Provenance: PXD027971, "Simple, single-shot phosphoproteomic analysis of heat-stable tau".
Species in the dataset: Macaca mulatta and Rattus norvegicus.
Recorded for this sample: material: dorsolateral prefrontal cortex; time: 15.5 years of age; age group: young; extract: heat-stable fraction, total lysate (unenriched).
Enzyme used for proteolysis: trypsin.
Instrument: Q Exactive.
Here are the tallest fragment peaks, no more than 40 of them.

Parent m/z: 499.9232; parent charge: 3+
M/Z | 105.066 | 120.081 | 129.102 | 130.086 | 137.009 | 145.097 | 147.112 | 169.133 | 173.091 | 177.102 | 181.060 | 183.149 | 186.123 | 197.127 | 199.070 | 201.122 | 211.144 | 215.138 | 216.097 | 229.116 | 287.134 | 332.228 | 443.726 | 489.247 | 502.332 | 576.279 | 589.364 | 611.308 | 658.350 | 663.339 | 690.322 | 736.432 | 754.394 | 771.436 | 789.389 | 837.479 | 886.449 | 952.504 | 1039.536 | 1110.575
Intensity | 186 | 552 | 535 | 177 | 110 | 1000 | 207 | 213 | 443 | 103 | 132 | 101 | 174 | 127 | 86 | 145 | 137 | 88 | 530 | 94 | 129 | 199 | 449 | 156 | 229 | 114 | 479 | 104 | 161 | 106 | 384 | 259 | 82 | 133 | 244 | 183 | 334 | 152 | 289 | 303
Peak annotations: 147.112 = y1; 332.228 = y3; 502.332 = y5; 589.364 = y6; 736.432 = y7; 837.479 = y8; 952.504 = y9; 1039.536 = y10; 1110.575 = y11; 663.339 = y13++; 173.091 = b2; 129.102 = y1-H2O; 130.086 = y1-NH3; 611.308 = y12-NH3++; 145.097 = a2; 186.123 = internal GK; 216.097 = internal SQ; 287.134 = internal ASQ; 120.081 = imm. F
ID: TASQASDTFSGIGKK
Confidence in the match: confident
Competing matches: none found
Mods: none; Formula: C63H104N18O24; Calculated mass: 1496.7471 Da; Matched intensity: 63%